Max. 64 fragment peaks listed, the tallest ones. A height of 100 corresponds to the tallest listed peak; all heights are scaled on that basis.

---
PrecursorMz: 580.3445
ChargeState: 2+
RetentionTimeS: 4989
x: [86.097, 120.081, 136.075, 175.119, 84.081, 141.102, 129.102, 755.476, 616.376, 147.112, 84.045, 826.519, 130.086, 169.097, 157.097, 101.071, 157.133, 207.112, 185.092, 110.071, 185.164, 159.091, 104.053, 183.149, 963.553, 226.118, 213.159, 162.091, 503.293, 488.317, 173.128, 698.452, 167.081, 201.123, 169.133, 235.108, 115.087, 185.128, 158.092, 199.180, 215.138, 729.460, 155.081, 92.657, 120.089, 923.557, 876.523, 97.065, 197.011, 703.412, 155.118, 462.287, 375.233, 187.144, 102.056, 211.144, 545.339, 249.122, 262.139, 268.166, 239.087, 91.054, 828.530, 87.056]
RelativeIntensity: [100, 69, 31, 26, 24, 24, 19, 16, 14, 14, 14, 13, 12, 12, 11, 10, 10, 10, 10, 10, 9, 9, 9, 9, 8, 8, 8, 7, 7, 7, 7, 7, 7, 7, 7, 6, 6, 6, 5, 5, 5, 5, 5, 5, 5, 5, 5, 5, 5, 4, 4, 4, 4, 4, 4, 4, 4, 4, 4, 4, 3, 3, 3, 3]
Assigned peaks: 84.05 [Q-NH3 immonium], 86.10 [L/I immonium], 101.07 [Q immonium], 120.08 [F immonium], 158.09 [y1-NH3], 169.13 [a2], 175.12 [y1], 503.29 [y4], 616.38 [y5], 729.46 [y6], 876.52 [y7], 963.55 [y8]
Suggested sequence: VPSFLITQVR
Match confidence: firm
Modified residues: none | Elemental formula: C54H90N14O14 | Theoretical neutral mass: 1158.6761 Da | Error: -1.4 ppm | Matched intensity: 39% | Source protein: Rho GTPase-activating protein 28 (ARHGAP28, Q9P2N2) | Precursor neutral mass: 1158.674 Da | Order not fixed by the main ion series: V1-P2, T7-V9
Probable co-eluting peptide: FSPAGPILSIR, charge 2, m/z 579.34; its peaks: 235.11 [b2], 375.23 [y3], 488.32 [y4], 698.45 [y6], 755.48 [y7]

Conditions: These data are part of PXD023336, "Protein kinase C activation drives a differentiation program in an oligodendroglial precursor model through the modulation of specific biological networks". Sample organism: Homo sapiens. Sample conditions: strain: MO3.13 oligodendroglial cell line; material: cells; treatment: untreated control; medium: DMEM high glucose with 10% FBS. Enzymatic digestion was performed using trypsin. How were the spectra acquired? On Q Exactive, using HCD.